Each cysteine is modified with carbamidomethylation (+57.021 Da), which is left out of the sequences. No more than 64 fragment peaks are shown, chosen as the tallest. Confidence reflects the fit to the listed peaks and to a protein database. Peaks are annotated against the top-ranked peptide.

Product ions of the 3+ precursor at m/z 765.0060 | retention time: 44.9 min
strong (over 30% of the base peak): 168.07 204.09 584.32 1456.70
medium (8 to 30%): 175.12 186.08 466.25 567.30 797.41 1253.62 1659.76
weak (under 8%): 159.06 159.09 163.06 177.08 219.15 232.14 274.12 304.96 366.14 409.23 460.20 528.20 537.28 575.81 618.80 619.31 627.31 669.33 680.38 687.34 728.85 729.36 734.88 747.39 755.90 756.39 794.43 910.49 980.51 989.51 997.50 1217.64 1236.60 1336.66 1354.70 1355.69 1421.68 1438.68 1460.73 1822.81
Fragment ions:
y1	175.12
y3	409.23
y4	466.25
y5	567.30
y6	680.38
y7	794.43
y8	980.51
b3	274.12
b4	460.20
HexNAc-2H2O oxonium	168.07
HexNAc-H2O oxonium	186.08
HexNAc oxonium	204.09
HexHexNAc oxonium	366.14
Hex2HexNAc oxonium	528.20
Y0(2+)	627.31
Y1(2+)	728.85
Y0	1253.62
Y1	1456.70
imm. W	159.09
Candidate: AAMWNITGPHR, glycosylated (about 1038 Da of glycan, composition uncertain), taking the precursor as the M+1 isotope peak
Confidence: high, 90%

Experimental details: The analysed material came from Dreissena polymorpha. Protein cleavage by trypsin. Instrument of acquisition: Q Exactive HF.